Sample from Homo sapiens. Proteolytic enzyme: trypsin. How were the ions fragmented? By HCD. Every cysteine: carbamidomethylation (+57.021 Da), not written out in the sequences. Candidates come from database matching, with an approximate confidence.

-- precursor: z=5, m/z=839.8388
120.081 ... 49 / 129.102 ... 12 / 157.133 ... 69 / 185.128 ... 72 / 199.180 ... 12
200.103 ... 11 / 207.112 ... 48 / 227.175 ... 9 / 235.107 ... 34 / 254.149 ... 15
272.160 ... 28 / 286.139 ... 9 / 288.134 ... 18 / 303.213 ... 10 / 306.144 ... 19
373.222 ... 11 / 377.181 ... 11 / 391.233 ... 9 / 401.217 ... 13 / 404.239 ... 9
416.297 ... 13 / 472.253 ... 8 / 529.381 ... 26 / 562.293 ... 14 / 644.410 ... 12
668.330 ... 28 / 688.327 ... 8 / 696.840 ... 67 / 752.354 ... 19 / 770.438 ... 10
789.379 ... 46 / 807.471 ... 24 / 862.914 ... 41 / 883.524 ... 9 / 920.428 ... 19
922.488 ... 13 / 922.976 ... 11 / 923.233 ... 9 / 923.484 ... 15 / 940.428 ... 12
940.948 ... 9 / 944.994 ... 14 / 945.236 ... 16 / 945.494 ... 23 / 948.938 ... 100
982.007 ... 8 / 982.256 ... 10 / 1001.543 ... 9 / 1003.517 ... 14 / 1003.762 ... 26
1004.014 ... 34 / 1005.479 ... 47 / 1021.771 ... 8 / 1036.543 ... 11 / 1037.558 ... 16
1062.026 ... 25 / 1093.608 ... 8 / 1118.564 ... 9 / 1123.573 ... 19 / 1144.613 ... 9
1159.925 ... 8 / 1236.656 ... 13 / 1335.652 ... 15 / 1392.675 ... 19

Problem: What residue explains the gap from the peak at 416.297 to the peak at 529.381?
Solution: Subtraction gives 113.084, which matches the residue mass of leucine or isoleucine (L/I) (113.084).

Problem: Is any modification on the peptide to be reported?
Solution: None.

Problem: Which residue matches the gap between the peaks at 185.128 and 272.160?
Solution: It works out to 87.032, which fits serine (S) (residue mass 87.032).

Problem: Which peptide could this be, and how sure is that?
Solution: LASFAQTLQETLKGEKDVIILGDFGQGPDSNDYDILRK
ID confidence: secure

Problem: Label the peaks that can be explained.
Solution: 120.081 imm. F, 129.102 y(1)-H2O, 157.133 a(2), 185.128 b(2), 199.180 int II-CO, 200.103 int AQ, 207.112 int SF-CO, 227.175 int II, 235.107 int SF, 254.149 b(3)-H2O, 272.160 b(3), 286.139 int LGD, 288.134 int ASF-H2O, 303.213 y(2), 306.144 int ASF, 377.181 int ASFA, 401.217 b(4)-H2O, 404.239 y(6)++, 416.297 y(3), 472.253 b(5)-H2O, 529.381 y(4), 562.293 y(9)++, 644.410 y(5), 668.330 y(11)++, 688.327 y(12)-NH3++, 696.840 y(12)++, 752.354 y(13)-NH3++, 789.379 y(14)++, 807.471 y(6), 862.914 y(15)++, 920.428 y(16)++, 940.428 y(17)-NH3++, 948.938 y(17)++, 1005.479 y(18)++, 1036.543 y(8), 1062.026 y(19)++, 1093.608 b(20)++, 1118.564 y(20)++, 1123.573 y(9), 1335.652 y(11), 1392.675 y(12)

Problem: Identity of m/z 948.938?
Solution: That peak, m/z 948.938, is y(17)++: the last 17 residues (GDFGQGPDSNDYDILRK), charge 2+.